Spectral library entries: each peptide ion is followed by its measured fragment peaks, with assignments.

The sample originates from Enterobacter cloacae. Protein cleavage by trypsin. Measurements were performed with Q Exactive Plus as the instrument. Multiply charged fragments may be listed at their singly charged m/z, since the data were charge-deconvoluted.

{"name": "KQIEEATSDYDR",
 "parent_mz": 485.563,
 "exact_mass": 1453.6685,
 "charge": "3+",
 "ms2": [[102.056, 17, "imm. E"], [127.087, 10], [129.103, 33], [136.076, 20, "imm. Y"], [175.119, 47, "y1"], [186.088, 20], [226.156, 13], [237.124, 41], [240.135, 10, "b2-NH3"], [254.149, 8], [265.118, 14], [274.188, 14], [290.147, 11, "y2"], [301.188, 12], [370.245, 10, "b3"], [453.210, 76, "y3"], [481.273, 6], [499.289, 18, "b4"], [502.264, 13], [568.237, 63, "y4"], [592.277, 14], [603.312, 10], [628.335, 44, "b5"], [637.254, 8, "y5-H2O"], [641.362, 11], [655.267, 100, "y5"], [668.348, 9], [681.354, 7, "b6-H2O"], [699.369, 34, "b6"], [702.380, 27], [705.360, 21], [720.295, 26], [754.411, 7], [756.311, 33, "y6"], [782.406, 7, "b7-H2O"], [809.342, 10, "y7-H2O"], [827.349, 6, "y7"], [927.528, 14], [938.386, 7, "y8-H2O"], [969.535, 7]]}
ID confidence: very strong

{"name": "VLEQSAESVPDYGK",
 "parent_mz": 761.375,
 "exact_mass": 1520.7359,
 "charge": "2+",
 "ms2": [[110.072, 6], [120.081, 5], [129.066, 4], [129.103, 11, "y1-H2O"], [136.076, 7, "imm. Y"], [147.113, 5, "y1"], [175.119, 6], [185.129, 3], [185.165, 36, "a2"], [201.087, 5, "int AE"], [204.135, 13, "y2"], [213.088, 5, "int PD"], [213.160, 27, "b2"], [215.139, 5], [240.098, 10, "int EQ-H2O"], [258.109, 7, "int EQ"], [290.080, 3], [327.131, 5], [342.204, 5, "b3"], [361.117, 3], [367.199, 19, "y3"], [371.192, 4, "int LEQ"], [374.215, 5], [376.150, 3, "int PDY"], [389.148, 3], [456.207, 4], [557.296, 9, "b5"], [561.270, 4, "y5-H2O"], [579.279, 100, "y5"], [678.341, 8, "y6"], [718.371, 4], [744.336, 10], [753.331, 3], [765.379, 17, "y7"], [894.415, 12, "y8"], [945.432, 3], [965.462, 22, "y9"], [1052.492, 28, "y10"], [1180.528, 3], [1309.570, 6]]}
ID confidence: very strong

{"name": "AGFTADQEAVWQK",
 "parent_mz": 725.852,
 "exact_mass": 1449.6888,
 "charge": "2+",
 "ms2": [[101.071, 19, "a2"], [110.072, 36], [120.081, 100, "imm. F"], [127.087, 11], [129.103, 19, "y1-H2O"], [130.087, 9, "y1-NH3"], [136.076, 15], [143.118, 13], [147.113, 16, "y1"], [159.092, 11, "imm. W"], [175.119, 26], [221.129, 9, "int FT-CO"], [231.113, 14, "int FT-H2O"], [232.141, 21], [249.124, 10, "int FT"], [257.159, 11], [258.145, 15, "y2-NH3"], [275.172, 12, "y2"], [276.134, 14, "b3"], [299.063, 18], [315.148, 16, "int WQ"], [359.171, 10, "b4-H2O"], [377.183, 15, "b4"], [444.222, 26, "y3-NH3"], [461.252, 59, "y3"], [540.796, 10], [545.275, 11], [560.326, 14, "y4"], [631.358, 24, "y5"], [760.398, 19, "y6"], [843.421, 18], [871.435, 9, "y7-NH3"], [888.469, 12, "y7"], [932.471, 12], [1003.489, 53, "y8"], [1074.523, 48, "y9"], [1137.487, 10], [1175.575, 16, "y10"], [1176.557, 10], [1220.633, 17]]}
ID confidence: very strong